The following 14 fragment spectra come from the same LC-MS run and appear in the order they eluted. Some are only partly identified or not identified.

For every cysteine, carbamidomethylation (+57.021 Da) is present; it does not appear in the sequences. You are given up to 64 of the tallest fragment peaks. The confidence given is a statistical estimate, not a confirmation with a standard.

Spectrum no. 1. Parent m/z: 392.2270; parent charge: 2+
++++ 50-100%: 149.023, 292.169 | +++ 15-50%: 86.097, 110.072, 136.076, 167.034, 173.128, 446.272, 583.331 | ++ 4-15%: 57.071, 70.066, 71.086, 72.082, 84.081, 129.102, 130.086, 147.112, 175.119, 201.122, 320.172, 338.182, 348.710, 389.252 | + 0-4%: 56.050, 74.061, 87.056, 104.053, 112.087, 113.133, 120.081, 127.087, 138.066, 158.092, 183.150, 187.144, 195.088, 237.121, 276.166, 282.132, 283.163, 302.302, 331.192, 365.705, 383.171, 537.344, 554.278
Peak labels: y1 at 175.119, y2 at 276.166, y3 at 389.252, y4 at 446.272, y5 at 583.331, y5 2+ at 292.169, y6 2+ at 348.710, b2 at 201.122, b3 at 338.182, y1-NH3 at 158.092, y5-H2O 2+ at 283.163, b3-H2O at 320.172, a2 at 173.128, int(HG) at 195.088, imm(T) at 74.061, imm(L/I) at 86.097, imm(H) at 110.072, imm(R-NH3) at 112.087
Candidate: SLHGLTR
Probability: 99%
Lower-ranked matches: n/a
Precursor mass error: -0.6 ppm | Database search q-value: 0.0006

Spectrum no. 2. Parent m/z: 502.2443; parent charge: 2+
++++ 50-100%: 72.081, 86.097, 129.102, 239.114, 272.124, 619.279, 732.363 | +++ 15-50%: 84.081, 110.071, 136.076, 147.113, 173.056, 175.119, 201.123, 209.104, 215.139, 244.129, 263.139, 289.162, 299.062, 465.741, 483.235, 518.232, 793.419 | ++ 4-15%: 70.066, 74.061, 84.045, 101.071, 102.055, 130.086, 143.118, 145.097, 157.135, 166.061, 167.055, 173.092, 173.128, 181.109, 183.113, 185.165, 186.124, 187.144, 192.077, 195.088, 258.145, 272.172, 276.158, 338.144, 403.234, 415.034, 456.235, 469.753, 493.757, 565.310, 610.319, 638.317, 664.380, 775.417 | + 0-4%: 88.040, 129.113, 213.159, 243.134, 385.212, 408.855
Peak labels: y1 at 175.119, y2 at 289.162, y4 at 518.232, y5 at 619.279, y6 at 732.363, b2 at 173.056, b3 at 272.124, b4 at 385.212, a1 at 88.040, a3 at 244.129, int(VI-CO) at 185.165, int(IT-CO) at 187.144, int(VI) at 213.159, int(IT) at 215.139, imm(V) at 72.081, imm(T) at 74.061, imm(L/I) at 86.097, imm(R) at 129.113
Candidate: DGVITNDNR
Probability: 99%
Lower-ranked matches: n/a
Precursor mass error: +1.0 ppm | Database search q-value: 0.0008

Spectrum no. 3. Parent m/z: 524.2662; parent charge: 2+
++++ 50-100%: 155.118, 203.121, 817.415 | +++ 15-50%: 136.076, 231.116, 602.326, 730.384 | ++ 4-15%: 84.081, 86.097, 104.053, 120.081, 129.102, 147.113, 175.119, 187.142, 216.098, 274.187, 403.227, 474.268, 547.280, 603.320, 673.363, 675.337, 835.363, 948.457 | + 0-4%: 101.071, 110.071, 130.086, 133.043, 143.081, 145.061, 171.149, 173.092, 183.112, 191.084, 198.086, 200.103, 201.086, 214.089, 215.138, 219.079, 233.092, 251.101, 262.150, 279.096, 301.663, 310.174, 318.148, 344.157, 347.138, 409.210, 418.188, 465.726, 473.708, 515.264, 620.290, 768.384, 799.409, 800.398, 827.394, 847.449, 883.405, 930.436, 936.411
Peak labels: y1 at 175.119, y2 at 274.187, y3 at 403.227, y4 at 474.268, y5 at 602.326, y5 2+ at 301.663, y6 at 673.363, y7 at 730.384, y8 at 817.415, y8 2+ at 409.210, y9 at 948.457, b2 at 231.116, b3 at 318.148, y8-H2O at 799.409, y8-NH3 at 800.398, y9-H2O at 930.436, y9-H2O 2+ at 465.726, a2 at 203.121, parent-H2O 2+ at 515.264, int(SG) at 145.061, int(AE-CO) at 173.092, int(MS-CO) at 191.084, int(SGA-H2O) at 198.086, int(AQ) at 200.103, int(AE) at 201.086, int(SGA) at 216.098, int(MS) at 219.079, int(SGAQ) at 344.157, int(MSGA) at 347.138, imm(Q) at 101.071, imm(M) at 104.053
Candidate: VMSGAQAEVR
Probability: 99%
Lower-ranked matches: n/a
Precursor mass error: -0.0 ppm | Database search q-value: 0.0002

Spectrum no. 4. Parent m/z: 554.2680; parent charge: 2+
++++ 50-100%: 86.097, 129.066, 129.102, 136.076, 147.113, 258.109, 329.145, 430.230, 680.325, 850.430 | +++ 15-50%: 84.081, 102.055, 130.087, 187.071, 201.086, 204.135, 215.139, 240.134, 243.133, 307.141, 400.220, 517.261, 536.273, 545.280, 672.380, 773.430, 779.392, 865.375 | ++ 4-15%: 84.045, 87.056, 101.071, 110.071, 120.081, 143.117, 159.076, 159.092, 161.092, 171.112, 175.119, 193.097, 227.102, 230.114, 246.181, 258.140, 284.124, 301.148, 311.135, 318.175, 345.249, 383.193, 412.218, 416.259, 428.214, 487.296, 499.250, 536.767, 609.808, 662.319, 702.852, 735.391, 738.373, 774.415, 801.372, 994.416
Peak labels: y1 at 147.113, y2 at 204.135, y4 at 430.230, y5 at 517.261, y6 at 680.325, y7 at 779.392, y8 at 850.430, b2 at 129.066, b3 at 258.109, b4 at 329.145, b5 at 428.214, y1-H2O at 129.102, y1-NH3 at 130.087, y4-H2O at 412.218, y5-H2O at 499.250, y6-H2O at 662.319, b4-H2O at 311.135, a2 at 101.071, a3 at 230.114, a4 at 301.148, a5 at 400.220, int(AV-CO) at 143.117, int(GE-CO) at 159.076, int(AV) at 171.112, int(GE) at 187.071, int(EA) at 201.086, int(PE) at 227.102, int(PEG) at 284.124, imm(E-H2O) at 84.045, imm(K-NH3) at 84.081, imm(E) at 102.055, imm(Y) at 136.076
Candidate: AGEAVYSPEGK
Probability: 99%
Lower-ranked matches: n/a
Precursor mass error: -2.7 ppm | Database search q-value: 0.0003
Likely also present: GGGYTGQAGAIR/2 at m/z 554.28, with y1 at 175.119, y4 at 416.259, y5 at 487.296, y7 at 672.380, y8 at 773.430

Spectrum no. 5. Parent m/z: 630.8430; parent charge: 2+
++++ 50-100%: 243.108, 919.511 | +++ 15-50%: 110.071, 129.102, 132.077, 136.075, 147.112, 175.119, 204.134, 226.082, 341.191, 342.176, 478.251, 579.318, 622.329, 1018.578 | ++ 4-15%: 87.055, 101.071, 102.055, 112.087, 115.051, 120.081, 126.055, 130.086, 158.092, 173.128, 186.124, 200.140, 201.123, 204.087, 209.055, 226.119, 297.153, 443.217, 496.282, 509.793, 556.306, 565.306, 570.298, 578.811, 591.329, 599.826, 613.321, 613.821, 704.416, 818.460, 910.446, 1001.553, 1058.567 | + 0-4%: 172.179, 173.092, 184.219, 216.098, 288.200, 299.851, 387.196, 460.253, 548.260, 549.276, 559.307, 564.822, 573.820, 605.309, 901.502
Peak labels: y1 at 147.112, y2 at 204.134, y3 at 341.191, y4 at 478.251, y5 at 591.329, y6 at 704.416, y7 at 818.460, y8 at 919.511, y8 2+ at 460.253, y9 at 1018.578, y9 2+ at 509.793, y10 2+ at 573.820, b2 at 243.108, b3 at 342.176, b4 at 443.217, y1-H2O at 129.102, y1-NH3 at 130.086, y2-H2O at 186.124, y8-H2O at 901.502, y9-NH3 at 1001.553, y10-H2O 2+ at 564.822, y10-NH3 2+ at 565.306, b2-NH3 at 226.082, b10-NH3 2+ at 549.276, a1 at 87.055, parent-NH3 2+ at 622.329, int(VT-CO) at 173.128, int(VT) at 201.123, int(TN) at 216.098, imm(Q) at 101.071, imm(H) at 110.071
Candidate: NQVTNLLHHGK
Probability: 99%
Lower-ranked matches: n/a
Precursor mass error: -1.6 ppm | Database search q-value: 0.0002

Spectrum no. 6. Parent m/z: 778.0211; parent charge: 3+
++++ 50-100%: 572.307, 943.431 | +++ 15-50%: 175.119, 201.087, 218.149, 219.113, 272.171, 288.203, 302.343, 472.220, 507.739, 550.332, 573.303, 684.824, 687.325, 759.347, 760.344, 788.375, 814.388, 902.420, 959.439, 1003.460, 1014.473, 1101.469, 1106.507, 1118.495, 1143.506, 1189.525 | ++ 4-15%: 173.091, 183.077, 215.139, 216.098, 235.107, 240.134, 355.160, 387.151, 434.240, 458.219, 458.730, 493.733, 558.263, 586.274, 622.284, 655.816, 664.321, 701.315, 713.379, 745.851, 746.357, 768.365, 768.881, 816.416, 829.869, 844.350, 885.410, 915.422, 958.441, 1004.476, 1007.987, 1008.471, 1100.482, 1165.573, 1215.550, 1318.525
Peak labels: y2 at 218.149, y5 at 572.307, y6 at 687.325, y7 at 788.375, y8 at 902.420, y9 at 1003.460, y10 at 1118.495, y11 at 1189.525, b6 at 586.274, b7 at 701.315, b8 at 814.388, b9 at 943.431, b9 2+ at 472.220, b10 at 1014.473, b10 2+ at 507.739, b11 at 1143.506, y4-NH3 at 458.219, y10-H2O at 1100.482, y10-NH3 at 1101.469, int(EA-CO) at 173.091, int(EA-H2O) at 183.077, int(EA) at 201.087, int(TN) at 216.098, int(PQE) at 355.160, int(AEAD) at 387.151
Candidate: VGGKEDDLEAEADTNTDPQEAK
Probability: 99%
Lower-ranked matches: n/a
Precursor mass error: +2.8 ppm | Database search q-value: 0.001

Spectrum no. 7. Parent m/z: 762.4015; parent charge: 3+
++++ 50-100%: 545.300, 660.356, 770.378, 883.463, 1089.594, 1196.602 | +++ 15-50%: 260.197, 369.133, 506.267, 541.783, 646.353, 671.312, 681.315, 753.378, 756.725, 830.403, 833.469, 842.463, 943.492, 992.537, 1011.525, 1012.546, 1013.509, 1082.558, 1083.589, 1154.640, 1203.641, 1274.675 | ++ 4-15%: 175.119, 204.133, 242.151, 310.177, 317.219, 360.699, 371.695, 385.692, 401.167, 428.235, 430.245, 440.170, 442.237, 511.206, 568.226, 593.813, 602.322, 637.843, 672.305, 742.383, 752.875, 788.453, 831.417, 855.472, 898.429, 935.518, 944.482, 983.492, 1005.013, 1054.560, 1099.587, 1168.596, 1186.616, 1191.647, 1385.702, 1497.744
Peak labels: y2 at 260.197, y6 at 660.356, y7 at 788.453, y8 at 935.518, y9 at 992.537, y10 at 1089.594, y10 2+ at 545.300, y11 at 1203.641, y11 2+ at 602.322, y12 at 1274.675, y12 2+ at 637.843, b6 at 671.312, b7 at 770.378, b7 2+ at 385.692, b8 at 883.463, b8 2+ at 442.237, b9 at 1011.525, b9 2+ at 506.267, b10 at 1082.558, b10 2+ at 541.783, b11 at 1196.602, b14 at 1497.744, b19 2+ at 1013.509, y11-NH3 at 1186.616, y11-NH3 2+ at 593.813, y13-NH3 at 1385.702, a7 at 742.383, a8 at 855.472, a10 at 1054.560, parent-NH3 3+ at 756.725, int(IQ) at 242.151, int(PSSE) at 401.167, int(PGFK) at 430.245
Candidate: VDREGNVIQANPGFKPSSEIK
Probability: 99%
Lower-ranked matches: n/a
Precursor mass error: +0.7 ppm | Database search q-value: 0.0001

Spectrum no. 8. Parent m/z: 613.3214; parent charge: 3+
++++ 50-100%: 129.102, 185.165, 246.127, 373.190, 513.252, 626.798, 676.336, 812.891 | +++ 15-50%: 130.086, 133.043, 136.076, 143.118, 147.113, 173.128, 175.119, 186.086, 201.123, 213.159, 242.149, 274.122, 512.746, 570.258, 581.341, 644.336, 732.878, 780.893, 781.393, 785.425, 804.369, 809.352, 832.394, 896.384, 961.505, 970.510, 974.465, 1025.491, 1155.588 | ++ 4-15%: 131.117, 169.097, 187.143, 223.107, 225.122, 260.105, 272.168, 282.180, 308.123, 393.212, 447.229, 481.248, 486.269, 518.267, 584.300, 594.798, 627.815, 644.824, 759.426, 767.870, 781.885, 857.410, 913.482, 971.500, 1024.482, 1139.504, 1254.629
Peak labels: y1 at 147.113, y5 at 581.341, y7 at 785.425, y7 2+ at 393.212, y9 at 913.482, y10 at 970.510, y12 at 1155.588, b2 at 242.149, b6 at 584.300, y1-H2O at 129.102, y1-NH3 at 130.086, b2-NH3 at 225.122
Candidate: IQEGGVVGQGGAGFPTHVK
Probability: 90%
Lower-ranked matches: n/a
Precursor mass error: -3.2 ppm | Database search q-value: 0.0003
Likely also present: IVCLVLDKSGSM[Oxidation]ATGNR/3 at m/z 612.98, with y1 at 175.119, b2 at 213.159, b3 at 373.190, y4 at 447.229, y5 at 518.267, y8 at 809.352, y9 at 896.384, y10 at 1024.482, y11 at 1139.504

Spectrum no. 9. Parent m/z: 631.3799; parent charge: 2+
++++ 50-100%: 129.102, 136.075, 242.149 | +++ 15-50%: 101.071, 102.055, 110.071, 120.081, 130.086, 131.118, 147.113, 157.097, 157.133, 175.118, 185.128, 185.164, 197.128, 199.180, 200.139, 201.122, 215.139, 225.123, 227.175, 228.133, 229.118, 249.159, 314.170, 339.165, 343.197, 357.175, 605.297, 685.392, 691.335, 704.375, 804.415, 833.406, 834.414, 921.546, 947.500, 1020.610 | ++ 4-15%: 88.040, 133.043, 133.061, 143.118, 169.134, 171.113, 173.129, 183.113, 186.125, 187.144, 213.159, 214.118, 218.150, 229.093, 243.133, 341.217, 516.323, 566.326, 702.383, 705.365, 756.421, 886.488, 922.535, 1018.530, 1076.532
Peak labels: y1 at 147.113, y8 at 921.546, y9 at 1020.610, b2 at 242.149, b3 at 341.217, y1-H2O at 129.102, y1-NH3 at 130.086, y10-NH3 2+ at 566.326, b2-NH3 at 225.123, imm(Q) at 101.071, imm(E) at 102.055, imm(F) at 120.081
Candidate: IQVFEGTVIKK
Probability: 70%
Lower-ranked matches: n/a

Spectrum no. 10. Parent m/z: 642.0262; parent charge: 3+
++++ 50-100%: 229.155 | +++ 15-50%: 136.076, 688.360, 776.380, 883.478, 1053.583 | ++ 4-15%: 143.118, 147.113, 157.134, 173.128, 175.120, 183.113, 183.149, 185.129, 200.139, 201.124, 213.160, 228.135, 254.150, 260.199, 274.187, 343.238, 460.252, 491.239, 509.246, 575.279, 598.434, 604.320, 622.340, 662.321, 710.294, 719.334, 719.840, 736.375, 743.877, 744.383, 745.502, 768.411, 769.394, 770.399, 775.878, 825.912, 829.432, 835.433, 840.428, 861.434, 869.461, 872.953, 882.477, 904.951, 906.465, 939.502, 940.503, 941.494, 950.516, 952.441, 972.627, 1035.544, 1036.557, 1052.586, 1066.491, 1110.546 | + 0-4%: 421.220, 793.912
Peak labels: y1 at 147.113, y5 at 598.434, y6 at 745.502, y8 at 972.627, b5 at 509.246, b6 at 622.340, b7 at 736.375, b9 at 952.441, b10 at 1066.491, b5-H2O at 491.239, b6-H2O at 604.320, b7-NH3 at 719.334
Candidate: HGNLSINSENIFPIIKK
Probability: 90%
Lower-ranked matches: n/a
Precursor mass error: -0.5 ppm | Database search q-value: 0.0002

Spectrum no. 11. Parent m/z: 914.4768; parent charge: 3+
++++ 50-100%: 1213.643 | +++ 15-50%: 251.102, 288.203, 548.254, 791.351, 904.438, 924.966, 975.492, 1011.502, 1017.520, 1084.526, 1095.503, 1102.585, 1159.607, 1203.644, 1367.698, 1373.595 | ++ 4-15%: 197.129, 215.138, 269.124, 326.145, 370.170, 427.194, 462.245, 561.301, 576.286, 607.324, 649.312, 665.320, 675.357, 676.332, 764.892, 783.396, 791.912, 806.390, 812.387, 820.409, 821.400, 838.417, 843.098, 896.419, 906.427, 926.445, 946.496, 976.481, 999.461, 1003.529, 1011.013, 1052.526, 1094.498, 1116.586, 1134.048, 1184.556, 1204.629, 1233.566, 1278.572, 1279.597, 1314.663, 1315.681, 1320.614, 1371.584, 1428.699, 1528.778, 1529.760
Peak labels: y2 at 288.203, y5 at 561.301, y6 at 676.332, y7 at 791.351, y8 at 904.438, y9 at 1017.520, y10 at 1116.586, y11 at 1213.643, y11 2+ at 607.324, y15 2+ at 791.912, y16 2+ at 820.409, b7 at 665.320, b10 at 946.496, b11 at 1003.529, b12 at 1102.585, b13 at 1159.607, b17 at 1528.778, b17 2+ at 764.892, y15-NH3 2+ at 783.396, int(PV) at 197.129, int(YS) at 251.102, int(PGN) at 269.124, int(GPGN) at 326.145, int(PGNT) at 370.170
Candidate: AAYSSGKPALGVGPGNTPVIIDDSADIR
Probability: 90%
Lower-ranked matches: n/a
Precursor mass error: +2.0 ppm | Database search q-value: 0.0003

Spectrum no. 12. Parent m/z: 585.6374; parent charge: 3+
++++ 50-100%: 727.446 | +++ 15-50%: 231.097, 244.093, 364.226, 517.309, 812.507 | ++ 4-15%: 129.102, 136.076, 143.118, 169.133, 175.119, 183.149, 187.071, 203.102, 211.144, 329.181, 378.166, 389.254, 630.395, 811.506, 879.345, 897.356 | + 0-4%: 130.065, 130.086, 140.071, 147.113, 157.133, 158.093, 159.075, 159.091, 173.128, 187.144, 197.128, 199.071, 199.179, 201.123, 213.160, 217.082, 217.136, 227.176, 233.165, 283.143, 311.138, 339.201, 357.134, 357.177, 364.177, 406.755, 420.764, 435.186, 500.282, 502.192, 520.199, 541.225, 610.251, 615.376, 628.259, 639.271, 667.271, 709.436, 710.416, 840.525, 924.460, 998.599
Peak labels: y1 at 175.119, y3 at 389.254, y4 at 517.309, y5 at 630.395, y6 at 727.446, y6 2+ at 364.226, y7 at 840.525, y7 2+ at 420.764, y9 at 998.599, b2 at 231.097, b3 at 378.166, b4 at 541.225, b5 at 628.259, y1-NH3 at 158.093, y4-NH3 at 500.282, y6-H2O at 709.436, y6-NH3 at 710.416, b5-H2O at 610.251, b8-H2O at 897.356, a2 at 203.102, int(GT) at 159.075, int(IP-CO) at 183.149, int(EG) at 187.071, int(SE-H2O) at 199.071, int(IP) at 211.144, int(SE) at 217.082, int(FY-CO) at 283.143, int(FY) at 311.138, int(PLQ) at 339.201, imm(Y) at 136.076
Candidate: TEFYSEGTIPLQTLR
Probability: 99%
Lower-ranked matches: n/a
Precursor mass error: +1.0 ppm | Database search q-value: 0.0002

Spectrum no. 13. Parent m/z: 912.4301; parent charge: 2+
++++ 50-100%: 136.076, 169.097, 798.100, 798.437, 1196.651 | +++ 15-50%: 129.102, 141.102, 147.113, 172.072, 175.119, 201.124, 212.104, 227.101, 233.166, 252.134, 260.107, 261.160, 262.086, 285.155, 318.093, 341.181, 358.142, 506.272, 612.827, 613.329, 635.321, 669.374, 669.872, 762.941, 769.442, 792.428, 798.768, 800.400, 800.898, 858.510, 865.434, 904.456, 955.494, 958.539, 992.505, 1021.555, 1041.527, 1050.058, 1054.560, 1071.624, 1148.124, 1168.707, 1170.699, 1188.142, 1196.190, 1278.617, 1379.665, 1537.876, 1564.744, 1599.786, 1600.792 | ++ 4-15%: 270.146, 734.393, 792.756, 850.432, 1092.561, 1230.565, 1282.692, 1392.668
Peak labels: y1 at 175.119, y5 at 635.321, y6 at 734.393, y7 at 865.434, y9 at 1092.561, y11 at 1278.617, y12 at 1379.665, y14 at 1564.744, b2 at 260.107
Candidate: MQGQTGENLMVMLESR
Probability: 90%
Lower-ranked matches: n/a
Precursor mass error: +4.4 ppm | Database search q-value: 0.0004

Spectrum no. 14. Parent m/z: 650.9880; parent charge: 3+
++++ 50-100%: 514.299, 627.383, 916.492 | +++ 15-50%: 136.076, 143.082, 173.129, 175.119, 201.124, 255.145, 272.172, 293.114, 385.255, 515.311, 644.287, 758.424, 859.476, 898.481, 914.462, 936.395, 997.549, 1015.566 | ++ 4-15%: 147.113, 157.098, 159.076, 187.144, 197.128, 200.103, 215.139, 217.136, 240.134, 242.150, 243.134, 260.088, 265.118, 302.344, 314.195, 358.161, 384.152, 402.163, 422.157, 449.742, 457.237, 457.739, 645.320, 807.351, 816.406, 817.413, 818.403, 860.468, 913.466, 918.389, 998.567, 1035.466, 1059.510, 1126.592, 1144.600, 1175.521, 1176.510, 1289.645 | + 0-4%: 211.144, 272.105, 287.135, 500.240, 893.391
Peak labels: y1 at 175.119, y2 at 272.172, y3 at 385.255, y4 at 514.299, y5 at 627.383, y5 2+ at 314.195, y6 at 758.424, y7 at 859.476, y8 at 916.492, y9 at 1015.566, y10 at 1144.600, b2 at 143.082, b3 at 200.103, b4 at 287.135, b5 at 402.163, b7 at 644.287, b8 at 807.351, b9 at 936.395, b10 at 1035.466, y2-NH3 at 255.145, y8-H2O at 898.481, y8-H2O 2+ at 449.742, y9-H2O at 997.549, y10-H2O at 1126.592, b5-H2O at 384.152, b9-H2O at 918.389, b12-H2O at 1175.521, int(VG) at 157.098, int(GT) at 159.076, int(IP) at 211.144, int(LE-CO) at 215.139, int(LE) at 243.134, int(GSD) at 260.088, int(EY-CO) at 265.118, int(EY) at 293.114, int(DLE) at 358.161, int(EYE) at 422.157, imm(Y) at 136.076
Candidate: AAGSDLEYEVGTMIEIPR
Probability: 99%
Lower-ranked matches: n/a
Precursor mass error: +0.9 ppm | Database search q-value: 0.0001

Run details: Cleavage enzyme: trypsin.